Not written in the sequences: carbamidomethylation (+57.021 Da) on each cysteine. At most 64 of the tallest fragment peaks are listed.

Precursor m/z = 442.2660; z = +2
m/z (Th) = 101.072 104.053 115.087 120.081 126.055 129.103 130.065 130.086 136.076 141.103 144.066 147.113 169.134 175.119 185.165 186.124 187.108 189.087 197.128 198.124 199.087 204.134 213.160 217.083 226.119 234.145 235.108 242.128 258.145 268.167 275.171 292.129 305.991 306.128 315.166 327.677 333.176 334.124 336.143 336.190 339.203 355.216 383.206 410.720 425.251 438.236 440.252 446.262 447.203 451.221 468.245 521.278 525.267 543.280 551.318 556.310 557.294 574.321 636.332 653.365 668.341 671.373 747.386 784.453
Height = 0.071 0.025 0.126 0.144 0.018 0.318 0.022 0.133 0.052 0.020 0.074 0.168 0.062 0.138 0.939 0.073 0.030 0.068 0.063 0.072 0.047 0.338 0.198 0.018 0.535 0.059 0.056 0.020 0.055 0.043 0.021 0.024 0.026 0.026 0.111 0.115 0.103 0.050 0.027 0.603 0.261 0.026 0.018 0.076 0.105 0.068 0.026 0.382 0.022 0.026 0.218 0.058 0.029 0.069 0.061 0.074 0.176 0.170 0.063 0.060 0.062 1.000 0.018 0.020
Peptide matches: {"VLPQLEGK": 0.99}
Monoisotopic mass: 882.5175 Da | Error: -0.0 ppm | Matched intensity: 76% | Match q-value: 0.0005 | Protein's organism: Clostridioides difficile | Order not shown by the fragments: none
Fragment ions:
m/z 101.072: immonium Q
m/z 129.103: y1-H2O
m/z 130.086: y1-NH3
m/z 147.113: y1
m/z 185.165: a2
m/z 186.124: y2-H2O
m/z 187.108: y2-NH3
m/z 198.124: internal PQ-CO
m/z 204.134: y2
m/z 213.160: b2
m/z 226.119: internal PQ
m/z 315.166: y3-H2O
m/z 327.677: y6-NH3 2+
m/z 333.176: y3
m/z 336.190: y6 2+
m/z 339.203: internal LPQ
m/z 446.262: y4
m/z 468.245: internal PQLE
m/z 525.267: internal PQLEG
m/z 556.310: y5-H2O
m/z 557.294: y5-NH3
m/z 574.321: y5
m/z 653.365: y6-H2O
m/z 671.373: y6
m/z 784.453: y7

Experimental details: The material is from Clostridioides difficile 630. Experimental condition: strain: 630; material: spores; extract: total spore proteins, urea 8 M. The enzyme used for digestion was trypsin. The mass spectrometer used was Q Exactive HF, with HCD as the fragmentation method.